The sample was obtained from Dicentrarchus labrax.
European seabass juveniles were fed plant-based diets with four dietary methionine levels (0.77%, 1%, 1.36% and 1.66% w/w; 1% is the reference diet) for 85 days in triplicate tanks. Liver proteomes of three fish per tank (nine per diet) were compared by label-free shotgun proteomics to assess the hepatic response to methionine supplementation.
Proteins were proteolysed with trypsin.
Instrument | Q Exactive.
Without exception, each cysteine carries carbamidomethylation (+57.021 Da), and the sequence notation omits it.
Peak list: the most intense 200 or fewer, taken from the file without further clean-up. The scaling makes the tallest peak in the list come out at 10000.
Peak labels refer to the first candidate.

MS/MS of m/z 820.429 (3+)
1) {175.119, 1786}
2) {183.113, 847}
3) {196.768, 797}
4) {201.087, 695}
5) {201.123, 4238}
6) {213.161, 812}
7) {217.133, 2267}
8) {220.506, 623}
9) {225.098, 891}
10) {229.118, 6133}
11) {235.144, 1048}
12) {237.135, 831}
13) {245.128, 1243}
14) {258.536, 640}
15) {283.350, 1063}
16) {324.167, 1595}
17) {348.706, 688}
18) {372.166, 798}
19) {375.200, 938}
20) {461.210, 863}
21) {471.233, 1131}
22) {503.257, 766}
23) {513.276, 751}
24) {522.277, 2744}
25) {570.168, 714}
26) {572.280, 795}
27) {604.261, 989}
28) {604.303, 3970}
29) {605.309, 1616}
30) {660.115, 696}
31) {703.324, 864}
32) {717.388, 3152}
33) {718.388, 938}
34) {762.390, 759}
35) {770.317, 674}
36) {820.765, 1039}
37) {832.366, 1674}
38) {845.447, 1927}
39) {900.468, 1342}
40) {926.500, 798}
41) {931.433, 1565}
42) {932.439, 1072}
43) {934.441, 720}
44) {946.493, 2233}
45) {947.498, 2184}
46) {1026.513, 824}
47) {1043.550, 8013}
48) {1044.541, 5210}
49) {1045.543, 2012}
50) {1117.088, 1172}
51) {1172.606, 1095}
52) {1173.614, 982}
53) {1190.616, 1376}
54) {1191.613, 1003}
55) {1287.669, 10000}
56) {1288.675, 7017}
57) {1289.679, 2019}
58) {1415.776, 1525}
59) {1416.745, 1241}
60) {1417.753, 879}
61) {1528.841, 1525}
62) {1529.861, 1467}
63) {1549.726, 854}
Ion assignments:
1287.669,y11
1043.550,y9
1288.675,y11+i
229.118,b2
201.123,a2
604.303,y5
717.388,y6
522.277,y9^2
217.133,internal-PF-28
946.493,y8
947.498,y8+i
1289.679,y11+2i
845.447,y7
175.119,y1
832.366,b7
605.309,y5+i
324.167,internal-SHV
931.433,b8
1415.776,y12
1528.841,y13
1190.616,y10
245.128,internal-PF
1416.745,b12
471.233,internal-FSHV
1172.606,b10
932.439,b8+i
1191.613,y10+i
1173.614,b10+i
375.200,y3
718.388,y6+i
225.098,internal-SH
1417.753,b12+i
461.210,b4
237.135,internal-HV
1026.513,b9-18
213.161,internal-VL
372.166,internal-FSH
926.500,y16^2
503.257,y4
513.276,y9-18^2
201.087,internal-AE
Call: VEMTFSHVLKPFPTQITQAER (prob. 99%)
Mods: none
Elemental formula: C111H175N29O32S
Calculated mass: 2458.2679 Da
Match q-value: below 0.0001
Source protein: Dolichyl-diphosphooligosaccharide--protein glycosyltransferase subunit 1 (rpn1, A0A8C4HS16)
Protein positions: 128-148
Order not fixed by the main ion series: V1-E2, M3-T4, S6-H7, A19-E20